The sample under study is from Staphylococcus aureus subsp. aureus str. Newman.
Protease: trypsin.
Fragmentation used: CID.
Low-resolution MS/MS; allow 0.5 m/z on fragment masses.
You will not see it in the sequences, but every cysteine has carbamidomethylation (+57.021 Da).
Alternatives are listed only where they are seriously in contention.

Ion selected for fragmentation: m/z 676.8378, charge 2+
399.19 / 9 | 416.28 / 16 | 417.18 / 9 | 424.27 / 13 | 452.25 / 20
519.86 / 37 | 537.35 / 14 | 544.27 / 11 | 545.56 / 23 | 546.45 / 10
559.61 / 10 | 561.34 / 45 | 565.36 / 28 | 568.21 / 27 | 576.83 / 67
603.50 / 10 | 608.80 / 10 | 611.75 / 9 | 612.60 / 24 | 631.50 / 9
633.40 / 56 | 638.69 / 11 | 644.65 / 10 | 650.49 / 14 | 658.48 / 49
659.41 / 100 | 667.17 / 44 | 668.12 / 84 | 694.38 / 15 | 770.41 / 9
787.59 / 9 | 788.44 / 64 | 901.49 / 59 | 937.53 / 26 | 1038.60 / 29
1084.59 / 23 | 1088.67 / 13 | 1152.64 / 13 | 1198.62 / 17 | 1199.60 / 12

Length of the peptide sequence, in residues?
A total of 11 residues.

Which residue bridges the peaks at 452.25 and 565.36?
Gap of 113.11 observed, consistent with residue mass 113.08 for leucine or isoleucine (L/I).

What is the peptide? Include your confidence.
1) SLNHIENEFNK(+8.01) (0.99)

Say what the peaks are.
399.19 (y3-NH3), 416.28 (y3), 424.27 (a4), 452.25 (b4), 519.86 (y8++), 537.35 (a5), 565.36 (b5), 576.83 (y9++), 633.40 (y10++), 659.41 (y5), 668.12 (parent-H2O++), 694.38 (b6), 770.41 (y6-H2O), 788.44 (y6), 901.49 (y7), 937.53 (b8), 1038.60 (y8), 1084.59 (b9), 1152.64 (y9), 1198.62 (b10), 1199.60 (b10 iso1)

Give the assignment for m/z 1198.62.
m/z 1198.62 corresponds to b10, i.e. the first 10 residues (SLNHIENEFN), charge 1+.

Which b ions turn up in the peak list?
b4, b5, b6, b8, b9 and b10.

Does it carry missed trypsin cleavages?
None were missed.

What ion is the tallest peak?
It is y5 at m/z 659.41: the last 5 residues (NEFNK), charge 1+.